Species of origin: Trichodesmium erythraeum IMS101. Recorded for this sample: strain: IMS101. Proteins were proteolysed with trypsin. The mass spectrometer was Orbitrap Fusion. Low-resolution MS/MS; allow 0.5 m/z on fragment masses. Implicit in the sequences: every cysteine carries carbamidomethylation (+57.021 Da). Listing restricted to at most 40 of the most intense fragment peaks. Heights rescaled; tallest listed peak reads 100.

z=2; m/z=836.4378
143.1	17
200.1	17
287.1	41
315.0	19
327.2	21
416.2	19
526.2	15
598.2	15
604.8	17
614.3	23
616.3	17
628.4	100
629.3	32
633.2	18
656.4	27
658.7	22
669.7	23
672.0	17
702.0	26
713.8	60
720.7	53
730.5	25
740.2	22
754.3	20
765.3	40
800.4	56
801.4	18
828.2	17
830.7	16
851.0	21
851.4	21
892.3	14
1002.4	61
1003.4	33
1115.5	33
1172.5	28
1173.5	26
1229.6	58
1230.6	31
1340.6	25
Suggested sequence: SGGIQGGISN(deam)GENIVLR, 0.85
Molecular formula: C69H118N22O26; Measured neutral mass: 1670.861 Da
Assigned peaks: y9 = 1002.4 | y12 = 1229.6 | y7 = 800.4 | a4 = 287.1 | y9+i = 1003.4 | y10 = 1115.5 | y12+i = 1230.6 | y11 = 1172.5 | y13-17 = 1340.6 | y5 = 614.3 | b9-17 = 740.2 | b4 = 315.0 | y7+i = 801.4